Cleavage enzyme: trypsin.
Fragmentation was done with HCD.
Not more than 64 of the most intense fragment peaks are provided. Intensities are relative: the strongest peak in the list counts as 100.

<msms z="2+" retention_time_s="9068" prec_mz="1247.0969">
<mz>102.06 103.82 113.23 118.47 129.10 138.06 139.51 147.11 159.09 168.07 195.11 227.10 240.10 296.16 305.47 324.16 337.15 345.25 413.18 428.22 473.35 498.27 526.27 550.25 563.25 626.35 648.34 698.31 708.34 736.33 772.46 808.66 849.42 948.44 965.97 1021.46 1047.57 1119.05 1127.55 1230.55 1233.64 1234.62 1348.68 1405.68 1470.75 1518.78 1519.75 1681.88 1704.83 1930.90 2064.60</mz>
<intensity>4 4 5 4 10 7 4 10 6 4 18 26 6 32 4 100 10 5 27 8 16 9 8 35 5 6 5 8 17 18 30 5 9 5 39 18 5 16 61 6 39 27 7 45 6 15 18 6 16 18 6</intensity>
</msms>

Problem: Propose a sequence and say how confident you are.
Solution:
* [-17.0265]-QQPPEPEWIGDGESTSPSDKVVK (very strong, 99%)

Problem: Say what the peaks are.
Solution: y1 at 147.11; y3 at 345.25; y4 at 473.35; y7 at 772.46; y10 at 1047.57; y12 at 1233.64; y14 at 1405.68; y15 at 1518.78; y16 at 1704.83; y18++ at 965.97; y21++ at 1127.55; b2 at 240.10; b3 at 337.15; b5 at 563.25; y1-H2O at 129.10; y21-NH3++ at 1119.05; int PP at 195.11; int PE at 227.10; int PPE at 324.16; int PEW at 413.18; int PEWI at 526.27; int PPEPE at 550.25; int PSDKVV at 626.35; int PEWIGD at 698.31; int PPEPEW at 736.33; imm(E) at 102.06; imm(W) at 159.09

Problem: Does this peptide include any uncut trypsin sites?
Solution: 1 (after K20).

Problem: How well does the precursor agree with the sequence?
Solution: Theoretical m/z 1247.0926; mass error +3.4 ppm.